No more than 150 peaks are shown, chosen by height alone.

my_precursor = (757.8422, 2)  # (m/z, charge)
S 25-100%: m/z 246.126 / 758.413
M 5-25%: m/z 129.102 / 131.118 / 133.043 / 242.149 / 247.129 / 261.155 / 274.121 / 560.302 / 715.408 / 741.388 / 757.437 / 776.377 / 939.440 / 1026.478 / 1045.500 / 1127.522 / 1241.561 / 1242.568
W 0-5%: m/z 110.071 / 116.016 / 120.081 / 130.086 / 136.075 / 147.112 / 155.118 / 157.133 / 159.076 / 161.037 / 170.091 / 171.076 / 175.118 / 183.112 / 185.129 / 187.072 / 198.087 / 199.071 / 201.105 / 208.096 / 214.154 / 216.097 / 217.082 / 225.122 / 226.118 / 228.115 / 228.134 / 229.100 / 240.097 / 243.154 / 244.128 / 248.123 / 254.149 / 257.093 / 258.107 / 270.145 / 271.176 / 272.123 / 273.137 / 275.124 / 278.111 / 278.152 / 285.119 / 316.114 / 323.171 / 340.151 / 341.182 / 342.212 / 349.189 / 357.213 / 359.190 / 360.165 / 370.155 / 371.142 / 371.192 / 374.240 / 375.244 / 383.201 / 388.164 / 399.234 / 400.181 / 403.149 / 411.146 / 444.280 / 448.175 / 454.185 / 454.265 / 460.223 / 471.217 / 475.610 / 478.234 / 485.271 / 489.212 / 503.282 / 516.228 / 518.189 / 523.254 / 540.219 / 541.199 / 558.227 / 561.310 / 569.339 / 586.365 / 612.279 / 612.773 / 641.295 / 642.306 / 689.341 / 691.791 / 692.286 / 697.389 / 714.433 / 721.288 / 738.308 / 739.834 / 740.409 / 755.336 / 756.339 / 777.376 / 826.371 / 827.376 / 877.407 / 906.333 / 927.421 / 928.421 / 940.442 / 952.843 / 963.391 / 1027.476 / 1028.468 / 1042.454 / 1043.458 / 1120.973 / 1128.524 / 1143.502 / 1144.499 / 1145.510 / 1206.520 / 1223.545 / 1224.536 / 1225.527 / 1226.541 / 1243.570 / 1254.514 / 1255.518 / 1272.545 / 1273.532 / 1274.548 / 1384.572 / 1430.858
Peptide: C(cam)INTSYSEGELNK
Assignment confidence: high
Modifications: carbamidomethylation on C1 | Calculated mass: 1513.6719 Da | Explained intensity: 43% | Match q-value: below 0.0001 | From protein: Mitochondrial import inner membrane translocase subunit TIM10 (TIM10, P87108) | Residues: 44-56 | Species: Saccharomyces cerevisiae | Measured neutral mass: 1513.670 Da | Order taken from the database: C1-I2
Fragment ions: y1-H2O 129.102 | y1-NH3 130.086 | a1 133.043 | Y immonium 136.075 | y1 147.112 | int(EG-CO) 159.076 | int(EG) 187.072 | int(NT-H2O) 198.087 | int(SE-H2O) 199.071 | int(NT) 216.097 | int(SE) 217.082 | int(IN) 228.134 | y2-NH3 244.128 | a2 246.126 | a2 13C 247.129 | y2 261.155 | b2 274.121 | b2 13C 275.124 | int(EGE) 316.114 | y3-NH3 357.213 | a3 360.165 | b3-H2O 370.155 | b3-NH3 371.142 | y3 374.240 | y3 13C 375.244 | b3 388.164 | y4-H2O 485.271 | b4 489.212 | y4 503.282 | b5-H2O 558.227 | y5 560.302 | y5 13C 561.310 | y11-H2O²⁺ 612.279 | y11-NH3²⁺ 612.773 | y6 689.341 | b6-H2O 721.288 | y7 776.377 | y7 13C 777.376 | y8 939.440 | y8 13C 940.442 | y9 1026.478 | y9 13C 1027.476 | y10 1127.522 | y10 13C 1128.524 | y11-H2O 1223.545 | y11-NH3 1224.536 | a11 1226.541 | y11 1241.561 | y11 13C 1242.568 | y11 13C2 1243.570 | b11 1254.514 | b11 13C 1255.518

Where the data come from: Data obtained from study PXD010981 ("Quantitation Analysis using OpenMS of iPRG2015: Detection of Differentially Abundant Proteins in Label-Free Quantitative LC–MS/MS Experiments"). Sample from Saccharomyces cerevisiae. The proteins had been digested by trypsin. Spectra were recorded on Q Exactive using HCD fragmentation.